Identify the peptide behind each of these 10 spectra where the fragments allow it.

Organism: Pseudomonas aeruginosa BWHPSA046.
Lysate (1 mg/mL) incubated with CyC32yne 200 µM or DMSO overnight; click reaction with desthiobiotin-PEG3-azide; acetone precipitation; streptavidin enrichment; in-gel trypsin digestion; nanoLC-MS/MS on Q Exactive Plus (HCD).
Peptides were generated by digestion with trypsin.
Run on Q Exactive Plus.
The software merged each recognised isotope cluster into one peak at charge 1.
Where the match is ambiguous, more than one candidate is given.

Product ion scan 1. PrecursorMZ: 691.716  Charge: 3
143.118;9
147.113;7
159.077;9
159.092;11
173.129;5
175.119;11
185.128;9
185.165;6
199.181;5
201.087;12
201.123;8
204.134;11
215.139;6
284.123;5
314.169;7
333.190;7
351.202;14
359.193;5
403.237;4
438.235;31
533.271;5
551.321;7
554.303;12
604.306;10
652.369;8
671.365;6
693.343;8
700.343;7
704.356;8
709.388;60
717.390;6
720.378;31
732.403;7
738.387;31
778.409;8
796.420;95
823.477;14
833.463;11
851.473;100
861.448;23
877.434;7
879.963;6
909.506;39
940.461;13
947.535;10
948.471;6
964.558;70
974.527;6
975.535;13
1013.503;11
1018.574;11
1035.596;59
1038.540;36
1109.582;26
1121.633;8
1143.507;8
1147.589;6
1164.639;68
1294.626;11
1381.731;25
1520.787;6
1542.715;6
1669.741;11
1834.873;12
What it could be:
1. RPK[+43.0058]EPSILAEISGTISFGK | 90%
Modified residues: carbamylation on K3; Theoretical neutral mass: 2072.1266 Da; Observed mass: 2072.126 Da; Order not shown by the fragments: R1-E4, P5-S6
Identified fragments:
147.113	y1
204.134	y2
351.202	y3
438.235	y4
551.321	y5
652.369	y6
709.388	y7
796.420	y8
909.506	y9
1038.540	y10
1109.582	y11
554.303	b4
738.387	b6
851.473	b7
964.558	b8
1035.596	b9
1164.639	b10
333.190	y3-H2O
778.409	y8-H2O
720.378	b6-H2O
833.463	b7-H2O
947.535	b8-NH3
1018.574	b9-NH3
823.477	a7
159.077	int(GT)
173.129	int(SI-CO)
185.128	int(LA)
201.087	int(AE)
201.123	int(SI)
215.139	int(TI)
314.169	int(LAE)
359.193	int(ISGT)

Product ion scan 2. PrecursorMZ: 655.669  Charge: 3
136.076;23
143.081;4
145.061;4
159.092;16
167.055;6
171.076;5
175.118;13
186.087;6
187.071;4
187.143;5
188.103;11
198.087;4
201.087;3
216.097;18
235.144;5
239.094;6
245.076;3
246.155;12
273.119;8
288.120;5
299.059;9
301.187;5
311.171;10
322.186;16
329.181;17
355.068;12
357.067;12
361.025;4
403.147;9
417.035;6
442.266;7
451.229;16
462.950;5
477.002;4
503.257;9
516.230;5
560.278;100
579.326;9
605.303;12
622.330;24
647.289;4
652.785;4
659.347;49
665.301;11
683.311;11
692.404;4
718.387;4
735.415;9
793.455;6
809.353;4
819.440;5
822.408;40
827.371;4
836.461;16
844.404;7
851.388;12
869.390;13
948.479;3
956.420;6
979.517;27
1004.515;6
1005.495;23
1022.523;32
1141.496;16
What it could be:
1. NTLLSAEDVGETIK[+43.0058]EFR | 90%
Modified residues: carbamylation on K14; Theoretical neutral mass: 1963.9851 Da; Observed mass: 1963.985 Da; Order not shown by the fragments: N1-T2, S5-D8, G10-E11
Identified fragments:
175.118	y1
322.186	y2
451.229	y3
622.330	y4
735.415	y5
836.461	y6
1022.523	y8
216.097	b2
329.181	b3
442.266	b4
844.404	b8
822.408	b15 2+
605.303	y4-NH3
718.387	y5-NH3
819.440	y6-NH3
948.479	y7-NH3
1004.515	y8-H2O
1005.495	y8-NH3
503.257	y8-NH3 2+
198.087	b2-H2O
311.171	b3-H2O
827.371	b8-NH3
188.103	a2
301.187	a3
187.071	int(GE)
201.087	int(AE)
245.076	int(ED)
288.120	int(SAE)
403.147	int(SAED)

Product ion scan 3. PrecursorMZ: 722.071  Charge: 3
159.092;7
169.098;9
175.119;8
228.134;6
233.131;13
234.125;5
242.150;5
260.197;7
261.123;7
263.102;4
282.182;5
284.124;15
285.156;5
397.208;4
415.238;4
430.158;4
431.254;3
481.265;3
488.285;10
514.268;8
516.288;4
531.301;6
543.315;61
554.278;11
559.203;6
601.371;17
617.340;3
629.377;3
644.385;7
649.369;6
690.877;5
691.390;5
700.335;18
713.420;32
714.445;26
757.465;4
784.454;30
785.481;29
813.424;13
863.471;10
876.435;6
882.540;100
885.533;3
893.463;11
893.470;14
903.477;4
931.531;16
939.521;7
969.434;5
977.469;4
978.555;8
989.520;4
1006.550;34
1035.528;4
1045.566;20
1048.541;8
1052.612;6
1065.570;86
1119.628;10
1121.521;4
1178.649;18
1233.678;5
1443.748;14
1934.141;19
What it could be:
1. M[+15.9949]IGVHPK[+43.0058]ALLNFAGLPADIK | 90%
Modified residues: oxidation on M1 and carbamylation on K7; Theoretical neutral mass: 2163.1874 Da; Observed mass: 2163.191 Da; Order not shown by the fragments: M1-I2, G3-H5, P6-A8, G14-L15, P16-D18, I19-K20
Identified fragments:
260.197	y2
543.315	y5
713.420	y7
784.454	y8
931.531	y9
1045.566	y10
261.123	b2
554.278	b5
893.463	b8
1006.550	b9
1119.628	b10
1233.678	b11
617.340	b11 2+
690.877	b12 2+
876.435	b8-NH3
989.520	b9-NH3
233.131	a2
978.555	a9
242.150	int(AGL)
282.182	int(LPA)
284.124	int(PAD)
397.208	int(LPAD)
488.285	int(LLNF)

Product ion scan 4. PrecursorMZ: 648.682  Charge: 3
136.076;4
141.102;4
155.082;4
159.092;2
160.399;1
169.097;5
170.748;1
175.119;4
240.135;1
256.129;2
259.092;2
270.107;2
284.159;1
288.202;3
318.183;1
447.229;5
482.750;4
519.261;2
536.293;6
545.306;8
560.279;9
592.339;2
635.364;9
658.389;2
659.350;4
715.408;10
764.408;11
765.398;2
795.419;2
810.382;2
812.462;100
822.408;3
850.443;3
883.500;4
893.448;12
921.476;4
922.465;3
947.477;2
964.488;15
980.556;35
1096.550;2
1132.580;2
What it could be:
1. HQK[+43.0058]VVEEAPAPGLGAELR | 75%
2. [+43.0058]-HQKVVEEAPAPGLGAELR | 10%
Observed mass: 1943.024 Da
Identified fragments (top candidate):
175.119	y1
288.202	y2
545.306	y5
658.389	y6
715.408	y7
812.462	y8
883.500	y9
980.556	y10
536.293	b4
635.364	b5
318.183	b5 2+
764.408	b6
893.448	b7
447.229	b7 2+
964.488	b8
482.750	b8 2+
1132.580	b10
141.102	int(AP-CO)
155.082	int(PG)
169.097	int(AP)
240.135	int(APA)
259.092	int(EE)

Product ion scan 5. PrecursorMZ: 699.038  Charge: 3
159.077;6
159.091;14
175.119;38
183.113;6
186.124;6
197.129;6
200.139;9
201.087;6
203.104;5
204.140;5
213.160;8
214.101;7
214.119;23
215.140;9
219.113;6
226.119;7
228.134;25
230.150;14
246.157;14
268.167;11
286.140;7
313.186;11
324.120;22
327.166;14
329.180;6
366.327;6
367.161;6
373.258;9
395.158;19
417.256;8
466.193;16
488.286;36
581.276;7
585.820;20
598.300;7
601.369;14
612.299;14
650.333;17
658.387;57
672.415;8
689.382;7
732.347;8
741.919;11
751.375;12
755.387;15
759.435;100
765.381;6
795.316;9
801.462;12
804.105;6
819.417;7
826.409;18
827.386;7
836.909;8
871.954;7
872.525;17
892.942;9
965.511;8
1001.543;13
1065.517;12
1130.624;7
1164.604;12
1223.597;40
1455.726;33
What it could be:
1. VQVEH[+57.0215]TITEEITGIDVVR | 45%
2. VQVE[+57.0215]HTITEEITGIDVVR | 20%
Observed mass: 2094.092 Da
Identified fragments (top candidate):
175.119	y1
373.258	y3
488.286	y4
601.369	y5
658.387	y6
759.435	y7
872.525	y8
1130.624	y10
228.134	b2
650.333	b5
751.375	b6
965.511	b8
1223.597	b10
612.299	b10 2+
200.139	a2
159.077	int(TG)
197.129	int(TI-H2O)
215.140	int(TI)
286.140	int(GID)

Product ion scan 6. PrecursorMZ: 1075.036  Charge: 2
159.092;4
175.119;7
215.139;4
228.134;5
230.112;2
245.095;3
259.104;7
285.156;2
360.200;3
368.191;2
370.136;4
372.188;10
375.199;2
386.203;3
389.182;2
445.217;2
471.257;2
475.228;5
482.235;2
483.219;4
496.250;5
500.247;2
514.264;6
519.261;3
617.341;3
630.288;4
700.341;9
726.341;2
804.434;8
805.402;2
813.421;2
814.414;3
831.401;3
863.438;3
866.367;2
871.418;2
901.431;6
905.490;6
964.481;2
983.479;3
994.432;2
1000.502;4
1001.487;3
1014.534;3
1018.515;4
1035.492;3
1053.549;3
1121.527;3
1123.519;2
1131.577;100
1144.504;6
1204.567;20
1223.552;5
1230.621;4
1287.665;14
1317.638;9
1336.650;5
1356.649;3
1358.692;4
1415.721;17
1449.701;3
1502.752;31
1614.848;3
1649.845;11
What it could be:
1. SAGGNLFSGAGVPETPFSLGQR | 85%
Modified residues: none; Theoretical neutral mass: 2148.0600 Da; Observed mass: 2148.057 Da; Order not shown by the fragments: S1-L6, G11-V12, P13-E14, P16-L19, G20-Q21
Identified fragments:
175.119	y1
360.200	y3
804.434	y7
905.490	y8
1131.577	y10
1287.665	y12
1358.692	y13
1415.721	y14
1502.752	y15
1649.845	y16
500.247	b6
1018.515	b12
370.136	b5-NH3
482.235	b6-H2O
483.219	b6-NH3
630.288	b7-NH3
901.431	b11-H2O
1000.502	b12-H2O
1001.487	b12-NH3
228.134	int(NL)
285.156	int(GNL)
375.199	int(NLF)
386.203	int(SLGQ)

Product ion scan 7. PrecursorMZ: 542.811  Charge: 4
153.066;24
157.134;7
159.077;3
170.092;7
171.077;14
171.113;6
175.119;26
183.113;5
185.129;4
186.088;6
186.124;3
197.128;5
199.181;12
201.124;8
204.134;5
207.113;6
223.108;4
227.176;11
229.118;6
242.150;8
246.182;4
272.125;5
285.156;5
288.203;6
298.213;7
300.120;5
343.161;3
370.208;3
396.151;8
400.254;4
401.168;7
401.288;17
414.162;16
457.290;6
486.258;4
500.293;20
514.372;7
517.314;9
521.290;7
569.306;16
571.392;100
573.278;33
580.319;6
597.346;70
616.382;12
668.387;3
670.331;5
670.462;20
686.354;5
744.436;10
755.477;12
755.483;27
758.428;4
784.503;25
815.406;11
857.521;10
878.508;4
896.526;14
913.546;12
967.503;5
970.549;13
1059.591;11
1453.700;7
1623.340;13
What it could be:
1. ANVTKPVVSYIAGVTAPPGK[+43.0058]R | 40%
Observed mass: 2167.215 Da
Identified fragments:
175.119	y1
500.293	y4
597.346	y5
668.387	y6
186.088	b2
285.156	b3
896.526	b9
1059.591	b10
580.319	y5-NH3
878.508	b9-H2O
521.290	b10-H2O 2+
242.150	int(IAG)

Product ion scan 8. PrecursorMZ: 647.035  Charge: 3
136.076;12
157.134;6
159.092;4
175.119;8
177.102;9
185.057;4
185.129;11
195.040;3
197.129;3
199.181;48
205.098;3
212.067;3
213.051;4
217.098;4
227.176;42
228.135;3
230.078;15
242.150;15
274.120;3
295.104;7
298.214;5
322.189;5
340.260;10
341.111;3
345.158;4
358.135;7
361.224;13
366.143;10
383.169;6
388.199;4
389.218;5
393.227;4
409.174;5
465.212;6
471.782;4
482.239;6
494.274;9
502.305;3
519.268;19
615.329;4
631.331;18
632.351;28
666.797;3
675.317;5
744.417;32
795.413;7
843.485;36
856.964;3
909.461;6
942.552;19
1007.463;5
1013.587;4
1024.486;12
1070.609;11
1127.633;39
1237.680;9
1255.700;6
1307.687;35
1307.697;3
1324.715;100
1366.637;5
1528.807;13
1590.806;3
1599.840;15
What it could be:
1. IILAGFS[-18.0106]QGGAVVLHTAFR | 90%
Modified residues: dehydration on S7; Theoretical neutral mass: 1938.0840 Da; Observed mass: 1938.083 Da; Order not shown by the fragments: G5-F6
Identified fragments:
175.119	y1
322.189	y2
393.227	y3
494.274	y4
631.331	y5
744.417	y6
843.485	y7
942.552	y8
471.782	y8 2+
1013.587	y9
1070.609	y10
1127.633	y11
1255.700	y12
1324.715	y13
1528.807	y15
1599.840	y16
856.964	y17 2+
227.176	b2
340.260	b3
1237.680	y12-H2O
1307.687	y13-NH3
199.181	a2
157.134	int(LA-CO)
177.102	int(GF-CO)
185.129	int(LA)
205.098	int(GF)
217.098	int(FS[-18.0106])
228.135	int(GAV)
242.150	int(LAG)
274.120	int(GFS[-18.0106])
298.214	int(ILA)
345.158	int(FS[-18.0106]Q)
389.218	int(LAGF)

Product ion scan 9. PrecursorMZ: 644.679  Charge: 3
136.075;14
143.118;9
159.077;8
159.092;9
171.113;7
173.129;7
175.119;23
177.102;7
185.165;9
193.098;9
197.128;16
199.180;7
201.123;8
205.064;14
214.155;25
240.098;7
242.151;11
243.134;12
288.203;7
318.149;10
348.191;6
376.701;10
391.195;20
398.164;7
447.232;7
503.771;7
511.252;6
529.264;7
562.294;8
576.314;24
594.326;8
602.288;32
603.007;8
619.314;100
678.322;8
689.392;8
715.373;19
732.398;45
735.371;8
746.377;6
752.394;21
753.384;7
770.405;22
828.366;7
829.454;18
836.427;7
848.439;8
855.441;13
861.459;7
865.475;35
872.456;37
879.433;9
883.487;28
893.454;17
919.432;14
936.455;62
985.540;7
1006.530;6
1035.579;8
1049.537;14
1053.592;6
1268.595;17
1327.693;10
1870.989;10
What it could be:
1. QILEQTGLLGM[+15.9949]IGK[+43.0058]SER | 90%
Modified residues: oxidation on M11 and carbamylation on K14; Theoretical neutral mass: 1931.0146 Da; Observed mass: 1931.015 Da; Order not shown by the fragments: Q1-I2, L3-G7, S15-E16
Identified fragments:
175.119	y1
391.195	y3
562.294	y4
619.314	y5
732.398	y6
879.433	y7
936.455	y8
1049.537	y9
242.151	b2
770.405	b7
883.487	b8
1053.592	b10
602.288	y5-NH3
715.373	y6-NH3
872.456	y8-CH4SO
919.432	y8-NH3
985.540	y9-CH4SO
594.326	b5-H2O
752.394	b7-H2O
753.384	b7-NH3
865.475	b8-H2O
1035.579	b10-H2O
214.155	a2
143.118	int(GL-CO)
159.077	int(TG)
171.113	int(GL)
205.064	int(GM[+15.9949])
243.134	int(LE)
318.149	int(LGM[+15.9949])

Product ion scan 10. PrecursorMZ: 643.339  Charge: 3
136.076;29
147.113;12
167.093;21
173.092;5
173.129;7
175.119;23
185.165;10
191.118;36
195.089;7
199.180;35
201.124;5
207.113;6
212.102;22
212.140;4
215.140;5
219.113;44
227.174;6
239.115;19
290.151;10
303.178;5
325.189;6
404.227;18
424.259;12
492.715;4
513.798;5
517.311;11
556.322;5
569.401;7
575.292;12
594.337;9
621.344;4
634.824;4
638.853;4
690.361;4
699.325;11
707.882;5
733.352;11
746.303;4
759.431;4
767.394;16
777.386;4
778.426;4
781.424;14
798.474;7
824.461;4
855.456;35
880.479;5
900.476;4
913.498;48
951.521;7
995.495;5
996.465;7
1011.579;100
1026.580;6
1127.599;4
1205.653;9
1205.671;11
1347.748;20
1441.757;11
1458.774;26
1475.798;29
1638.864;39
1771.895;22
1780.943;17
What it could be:
1. FAAYQAAH[+57.0215]PELAAELLR | 75%
Observed mass: 1926.995 Da
Identified fragments:
175.119	y1
1011.579	y9
1205.671	y10
638.853	y11 2+
1347.748	y12
1475.798	y13
1638.864	y14
855.456	y15 2+
1780.943	y16
219.113	b2
290.151	b3
594.337	y10-H2O 2+
1458.774	y13-NH3
996.465	b9-H2O
191.118	a2
199.180	int(LL-CO)
227.174	int(LL)
136.076	Imm-Y